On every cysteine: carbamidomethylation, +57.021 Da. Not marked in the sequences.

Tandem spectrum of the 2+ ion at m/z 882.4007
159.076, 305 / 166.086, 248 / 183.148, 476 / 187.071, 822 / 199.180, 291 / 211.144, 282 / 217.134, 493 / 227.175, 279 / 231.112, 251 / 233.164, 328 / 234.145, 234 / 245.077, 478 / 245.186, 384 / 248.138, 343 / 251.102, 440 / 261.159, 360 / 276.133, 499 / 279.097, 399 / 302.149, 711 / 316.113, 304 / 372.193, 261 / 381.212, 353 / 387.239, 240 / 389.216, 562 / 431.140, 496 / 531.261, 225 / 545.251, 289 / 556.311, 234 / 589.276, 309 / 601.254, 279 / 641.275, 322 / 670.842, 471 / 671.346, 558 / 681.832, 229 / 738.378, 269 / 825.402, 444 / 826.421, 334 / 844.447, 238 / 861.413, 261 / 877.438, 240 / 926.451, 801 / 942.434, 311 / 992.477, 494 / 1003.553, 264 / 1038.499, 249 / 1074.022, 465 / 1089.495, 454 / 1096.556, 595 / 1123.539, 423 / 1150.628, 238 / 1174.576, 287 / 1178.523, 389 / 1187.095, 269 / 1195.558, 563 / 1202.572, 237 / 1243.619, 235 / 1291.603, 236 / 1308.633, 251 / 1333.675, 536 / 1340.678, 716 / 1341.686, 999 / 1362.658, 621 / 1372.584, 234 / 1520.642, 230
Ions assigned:
187.071 b(2)
1333.675 y(11)
431.140 b(4)
1123.539 y(9)
245.186 y(2)
641.275 b(6)
159.076 a(2)
316.113 b(3)
227.175 y(2)-H2O
Top hit: ADEDPIMGFHQMFLL - more likely than not
Neutral mass: 1762.787 Da

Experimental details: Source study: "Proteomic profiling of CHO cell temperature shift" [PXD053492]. The sample originates from Cricetulus griseus. Sample conditions: strain: CHO-K1 (monoclonal antibody producing); material: cells; medium: SFM-II; treatment: temperature shift to 31 °C. Proteins were cut into peptides with trypsin. MS instrument: Orbitrap Eclipse | fragmentation: HCD.